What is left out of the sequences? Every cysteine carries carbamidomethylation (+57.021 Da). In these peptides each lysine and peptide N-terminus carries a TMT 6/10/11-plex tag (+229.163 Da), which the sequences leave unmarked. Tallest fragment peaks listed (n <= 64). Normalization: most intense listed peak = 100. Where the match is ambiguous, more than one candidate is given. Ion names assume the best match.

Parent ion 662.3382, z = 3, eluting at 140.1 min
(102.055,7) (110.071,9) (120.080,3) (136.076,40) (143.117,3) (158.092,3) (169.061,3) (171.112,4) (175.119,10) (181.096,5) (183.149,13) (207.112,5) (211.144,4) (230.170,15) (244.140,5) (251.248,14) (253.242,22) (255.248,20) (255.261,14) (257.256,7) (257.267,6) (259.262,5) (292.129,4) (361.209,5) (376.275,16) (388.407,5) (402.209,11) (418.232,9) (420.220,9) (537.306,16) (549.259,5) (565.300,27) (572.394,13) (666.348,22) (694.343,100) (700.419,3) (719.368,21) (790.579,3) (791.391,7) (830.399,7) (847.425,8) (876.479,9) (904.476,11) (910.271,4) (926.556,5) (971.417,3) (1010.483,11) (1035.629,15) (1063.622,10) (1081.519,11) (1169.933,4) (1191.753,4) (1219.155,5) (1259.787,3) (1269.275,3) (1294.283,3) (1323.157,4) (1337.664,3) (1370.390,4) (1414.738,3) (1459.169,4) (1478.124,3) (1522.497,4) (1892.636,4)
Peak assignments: y1 (175.12), y4 (420.22), y5 (549.26), y7 (719.37), y8 (847.43), y9 (1010.48), y10 (1081.52), b1 (361.21), b2 (418.23), b3 (565.30), b4 (694.34), b5 (791.39), b6 (904.48), y1-NH3 (158.09), y2-H2O (244.14), y4-H2O (402.21), y8-NH3 (830.40), a3 (537.31), a4 (666.35), a6 (876.48), int(GL-CO) (143.12), int(GL) (171.11), int(PL-CO) (183.15), int(PL) (211.14), int(YQ) (292.13), immonium E (102.06), immonium F (120.08), immonium Y (136.08), whole tag (230.17)
Interpretation: MGFEPLAYQGLETGSR
Match probability: 99%
PTMs: only the fixed ones; Calculated mass: 1983.9927 Da; Error: +0.0 ppm; Intensity explained: 63%; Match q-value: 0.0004; Observed mass: 1983.993 Da

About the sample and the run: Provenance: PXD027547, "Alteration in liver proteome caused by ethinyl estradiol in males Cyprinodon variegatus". The sample was taken from Cyprinodon variegatus. Liver proteins extracted in urea/thiourea/CHAPS by sonication, acetone precipitated, trypsin digested, TMT10-plex labelled, pooled, high-pH reversed-phase fractionated into 8 fractions; nanoLC (EASY-nLC) ESI-MS/MS on LTQ Orbitrap Elite. Enzyme: trypsin. The peptides were measured on LTQ Orbitrap Elite.